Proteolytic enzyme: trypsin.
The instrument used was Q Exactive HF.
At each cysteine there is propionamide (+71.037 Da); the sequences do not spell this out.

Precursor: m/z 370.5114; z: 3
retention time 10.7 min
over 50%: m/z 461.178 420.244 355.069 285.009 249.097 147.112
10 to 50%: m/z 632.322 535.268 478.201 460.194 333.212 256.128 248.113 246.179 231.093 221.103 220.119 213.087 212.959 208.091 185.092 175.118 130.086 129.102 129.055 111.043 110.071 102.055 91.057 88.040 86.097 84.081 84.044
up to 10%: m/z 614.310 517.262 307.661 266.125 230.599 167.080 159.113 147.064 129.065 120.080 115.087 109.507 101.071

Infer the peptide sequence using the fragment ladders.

Precursor neutral mass is 1108.512 Da (m/z 370.5114, charge state 3+).

y series, C-terminal end first, starting from the mass of water plus a proton (19.018):
y1 147.112: +128.094 = K
y2 246.179: +99.067 = V
y3 333.212: +87.033 = S
y4 420.244: +87.032 = S
y5 535.268: +115.024 = D
y6 632.322: +97.054 = P
Delta mass, final y ion to intact peptide (MH+): 477.20 = a stretch of undetermined residues

b series, read from the N-terminus, beginning at a proton (1.007):
b2 266.125: +265.118 = a mass that would fit H + Q
b4 478.201: +212.076 = a mass that would fit D + P

Sequence with mass gaps: [gap 265.118][gap 212.076]PDSSVK.

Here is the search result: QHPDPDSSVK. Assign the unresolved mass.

265.118 Da is QH, whose residues add up to 265.117.
212.076 Da is PD, whose residues add up to 212.080.
Peptide mass: 1108.515 Da (calculated).

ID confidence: 99%
Assigned peaks:
84.044,Imm-Q-NH3
84.081,Imm-K-NH3
88.040,Imm-D
101.071,a(1)
110.071,Imm-H
129.102,y(1)-H2O
130.086,y(1)-NH3
147.112,y(1)
185.092,internal-PD-CO
213.087,internal-PD
230.599,b(4)-H2O++
231.093,b(4)-NH3++
246.179,y(2)
248.113,b(2)-H2O
249.097,b(2)-NH3
266.125,b(2)
307.661,y(6)-H2O++
333.212,y(3)
420.244,y(4)
460.194,b(4)-H2O
461.178,b(4)-NH3
478.201,b(4)
517.262,y(5)-H2O
535.268,y(5)
614.310,y(6)-H2O
632.322,y(6)